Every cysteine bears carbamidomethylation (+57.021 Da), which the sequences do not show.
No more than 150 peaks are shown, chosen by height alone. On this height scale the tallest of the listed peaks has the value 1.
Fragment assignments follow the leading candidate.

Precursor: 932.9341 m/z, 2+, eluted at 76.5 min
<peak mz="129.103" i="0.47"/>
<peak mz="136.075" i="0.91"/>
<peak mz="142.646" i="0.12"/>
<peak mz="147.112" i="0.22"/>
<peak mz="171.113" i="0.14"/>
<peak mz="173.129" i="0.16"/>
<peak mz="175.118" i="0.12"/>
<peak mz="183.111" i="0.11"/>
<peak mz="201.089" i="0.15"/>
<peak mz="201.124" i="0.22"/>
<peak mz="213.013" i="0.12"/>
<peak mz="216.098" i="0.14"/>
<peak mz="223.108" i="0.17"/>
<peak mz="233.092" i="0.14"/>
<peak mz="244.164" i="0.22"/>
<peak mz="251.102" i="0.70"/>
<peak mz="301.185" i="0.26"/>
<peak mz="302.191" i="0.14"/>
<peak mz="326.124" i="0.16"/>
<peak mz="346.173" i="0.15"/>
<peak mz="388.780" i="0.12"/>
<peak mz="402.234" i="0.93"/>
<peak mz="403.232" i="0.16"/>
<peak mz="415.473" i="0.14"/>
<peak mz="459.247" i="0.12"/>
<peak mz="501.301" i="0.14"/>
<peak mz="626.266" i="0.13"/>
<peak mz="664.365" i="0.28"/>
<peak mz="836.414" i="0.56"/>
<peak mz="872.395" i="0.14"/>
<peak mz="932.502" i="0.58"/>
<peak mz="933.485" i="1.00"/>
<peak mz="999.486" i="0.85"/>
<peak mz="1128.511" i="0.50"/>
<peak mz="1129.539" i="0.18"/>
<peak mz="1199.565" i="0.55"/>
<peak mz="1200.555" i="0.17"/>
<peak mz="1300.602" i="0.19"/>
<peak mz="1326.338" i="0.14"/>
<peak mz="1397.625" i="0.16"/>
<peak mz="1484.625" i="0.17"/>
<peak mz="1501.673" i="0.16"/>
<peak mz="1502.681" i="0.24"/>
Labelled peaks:
y1-H2O: 129.10
imm. Y: 136.08
y1: 147.11
int. SI-CO: 173.13
int. SI-H2O: 183.11
int. AE: 201.09
int. SI: 201.12
int. NT: 216.10
a2: 223.11
b2-H2O: 233.09
y2: 244.16
b2: 251.10
y3: 301.19
b3-H2O: 346.17
y4: 402.23
y4 13C: 403.23
y5: 501.30
y6: 664.37
y8: 836.41
y9: 999.49
y10: 1128.51
y11: 1199.57
y11 13C: 1200.56
y12: 1300.60
y13-NH3: 1397.63
y14-NH3: 1484.63
y14: 1501.67
y14 13C: 1502.68
Candidate: YSISNTAEYGDYVTGPK, probability 99%
Mods: none
Formula: C83H121N19O30
Precursor mass error: +0.5 ppm
Intensity explained: 73%
Neutral mass: 1863.854 Da

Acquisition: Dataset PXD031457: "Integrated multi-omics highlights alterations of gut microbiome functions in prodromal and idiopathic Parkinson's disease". Enzyme: trypsin. The peptides were measured on Q Exactive HF.